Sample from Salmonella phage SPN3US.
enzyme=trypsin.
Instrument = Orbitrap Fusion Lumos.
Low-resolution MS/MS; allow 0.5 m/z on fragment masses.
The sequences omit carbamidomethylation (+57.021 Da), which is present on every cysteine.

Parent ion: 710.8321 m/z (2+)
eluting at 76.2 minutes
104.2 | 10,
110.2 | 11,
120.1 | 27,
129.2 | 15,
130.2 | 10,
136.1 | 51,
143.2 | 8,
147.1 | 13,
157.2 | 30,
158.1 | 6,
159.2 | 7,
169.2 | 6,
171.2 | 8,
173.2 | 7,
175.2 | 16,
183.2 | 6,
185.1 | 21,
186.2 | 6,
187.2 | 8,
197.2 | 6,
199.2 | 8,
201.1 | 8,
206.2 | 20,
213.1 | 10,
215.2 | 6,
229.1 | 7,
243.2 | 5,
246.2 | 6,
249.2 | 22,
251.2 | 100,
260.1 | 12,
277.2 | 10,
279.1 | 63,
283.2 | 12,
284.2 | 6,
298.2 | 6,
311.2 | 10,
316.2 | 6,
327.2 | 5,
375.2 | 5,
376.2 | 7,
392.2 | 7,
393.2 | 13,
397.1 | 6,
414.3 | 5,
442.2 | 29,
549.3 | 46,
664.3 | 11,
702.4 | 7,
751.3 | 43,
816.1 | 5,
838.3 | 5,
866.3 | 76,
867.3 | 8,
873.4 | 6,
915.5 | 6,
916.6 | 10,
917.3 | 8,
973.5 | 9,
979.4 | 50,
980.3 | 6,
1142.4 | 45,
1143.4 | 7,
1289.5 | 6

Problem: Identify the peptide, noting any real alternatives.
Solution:
#1 MFYLDSDGVFAR	99%

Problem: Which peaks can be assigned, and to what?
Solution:
120.1 Imm-F
136.1 Imm-Y
157.2 y1-H2O+
175.2 y1+
229.1 y2-NH3+
246.2 y2+
251.2 a2+
279.1 b2+
375.2 y3-H2O+
393.2 y3+
414.3 a3+
442.2 b3+
549.3 y5+
664.3 y6+
751.3 y7+
866.3 y8+
867.3 y8+ M+1
979.4 y9+
980.3 y9+ M+1
1142.4 y10+
1143.4 y10+ M+1
1289.5 y11+

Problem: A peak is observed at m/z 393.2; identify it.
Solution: Ion y3+ is the peak at m/z 393.2: the last 3 residues (FAR), charge 1+.

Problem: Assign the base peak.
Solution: The peak at m/z 251.2 comes from a2+, that is, the first 2 residues (MF), charge 1+, minus CO.